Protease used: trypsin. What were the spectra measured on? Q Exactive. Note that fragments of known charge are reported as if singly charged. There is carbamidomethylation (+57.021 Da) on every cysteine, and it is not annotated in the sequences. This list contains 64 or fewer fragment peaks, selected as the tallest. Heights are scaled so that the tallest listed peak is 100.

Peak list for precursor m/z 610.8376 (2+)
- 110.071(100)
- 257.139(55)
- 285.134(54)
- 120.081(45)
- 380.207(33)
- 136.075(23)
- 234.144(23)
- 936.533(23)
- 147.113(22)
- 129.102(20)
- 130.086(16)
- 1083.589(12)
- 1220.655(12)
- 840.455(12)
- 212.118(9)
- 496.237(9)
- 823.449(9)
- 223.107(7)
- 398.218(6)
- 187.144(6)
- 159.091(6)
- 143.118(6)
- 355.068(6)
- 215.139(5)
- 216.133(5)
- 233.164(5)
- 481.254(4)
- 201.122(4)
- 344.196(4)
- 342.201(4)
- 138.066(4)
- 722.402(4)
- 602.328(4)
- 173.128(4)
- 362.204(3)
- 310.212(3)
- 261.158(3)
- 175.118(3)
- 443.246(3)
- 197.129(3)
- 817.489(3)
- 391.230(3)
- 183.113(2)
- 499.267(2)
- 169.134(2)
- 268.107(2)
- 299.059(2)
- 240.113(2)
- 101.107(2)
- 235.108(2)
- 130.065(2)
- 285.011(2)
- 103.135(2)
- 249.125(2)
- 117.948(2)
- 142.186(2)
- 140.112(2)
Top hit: HFLTLLDFSK (99%)
Modifications: none; Chemical formula: C59H89N13O15; Calculated mass: 1219.6601 Da; Explained intensity: 83%; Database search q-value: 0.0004; Residues the ladder does not order: none
Fragment annotation: 147.113: y1 | 234.144: y2 | 496.237: y4 | 722.402: y6 | 823.449: y7 | 936.533: y8 | 1083.589: y9 | 285.134: b2 | 398.218: b3 | 499.267: b4 | 840.455: b7 | 129.102: y1-H2O | 130.086: y1-NH3 | 216.133: y2-H2O | 380.207: b3-H2O | 481.254: b4-H2O | 257.139: a2 | 602.328: parent-NH3 2+ | 1220.655: parent | 187.144: LT-CO internal | 215.139: LT internal | 233.164: FL-CO internal | 235.108: FS internal | 261.158: FL internal | 342.201: LLD internal | 344.196: FLT-H2O internal | 362.204: FLT internal | 443.246: TLLD internal | 101.107: imm K | 110.071: imm H | 120.081: imm F